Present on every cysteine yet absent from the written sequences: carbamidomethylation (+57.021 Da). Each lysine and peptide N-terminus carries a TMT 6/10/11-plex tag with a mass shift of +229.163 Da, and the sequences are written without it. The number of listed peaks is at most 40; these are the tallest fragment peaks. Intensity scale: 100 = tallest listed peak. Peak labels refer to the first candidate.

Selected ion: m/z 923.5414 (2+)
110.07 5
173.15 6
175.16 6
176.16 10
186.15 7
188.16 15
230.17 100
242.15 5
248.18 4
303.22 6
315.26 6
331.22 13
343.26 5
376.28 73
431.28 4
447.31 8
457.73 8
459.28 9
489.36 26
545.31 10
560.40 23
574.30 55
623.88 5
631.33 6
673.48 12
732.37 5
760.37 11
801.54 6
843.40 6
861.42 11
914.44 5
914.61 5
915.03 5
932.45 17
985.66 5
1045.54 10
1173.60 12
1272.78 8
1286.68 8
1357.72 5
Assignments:
230.17	cleaved tag
242.15	int. LQ
303.22	a1
331.22	b1
376.28	y1
431.28	a2
459.28	b2
489.36	y2
560.40	y3
574.30	b3
631.33	b4
673.48	y4
732.37	a5
760.37	b5
801.54	y5
843.40	b6-H2O
861.42	b6
914.44	b7-H2O
932.45	b7
985.66	y7
1045.54	b8
1173.60	b9
1272.78	y10
1286.68	b10
1357.72	b11
Sequences that fit:
1. TQDGETALQLAIK (almost certain, 99%)
Modifications: only the fixed ones
Elemental formula: C75[13C]8H142N18[15N]2O26
Mass error: +3.7 ppm
Explained intensity: 81%
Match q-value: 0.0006
From protein: Rabankyrin-5 (Ankfy1, Q810B6)
Residues: 652-664
Protein's organism: Mus musculus
Residues whose order the peaks leave open: none

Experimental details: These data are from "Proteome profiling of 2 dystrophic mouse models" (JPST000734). Source organism: Mus musculus. Enzymatic digestion was performed using trypsin. Acquired on Q Exactive with HCD.